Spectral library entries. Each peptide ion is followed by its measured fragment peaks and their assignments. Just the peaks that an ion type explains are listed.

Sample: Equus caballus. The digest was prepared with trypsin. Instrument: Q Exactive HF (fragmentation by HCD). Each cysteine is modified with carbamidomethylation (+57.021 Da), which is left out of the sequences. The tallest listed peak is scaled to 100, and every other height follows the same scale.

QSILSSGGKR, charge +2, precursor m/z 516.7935
101.071 14 a1
175.119 56 y1
198.088 28 b2-H2O
201.123 11 int(SI)
216.098 17 b2
311.171 21 b3-H2O
329.183 13 b3
417.258 13 y4
504.289 37 y5
507.792 50 parent-H2O(2+)
591.321 100 y6
704.409 69 y7
817.490 32 y8
904.529 11 y9
Posterior probability: 99%

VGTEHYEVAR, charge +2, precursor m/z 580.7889
110.072 53 immonium H
129.102 100 a2
136.076 23 immonium Y
157.097 13 b2
175.119 59 y1
240.134 13 b3-H2O
387.698 36 y6(2+)
474.268 20 y4
531.256 31 y9(2+)
637.332 57 y5
774.390 37 y6
Posterior probability: 99%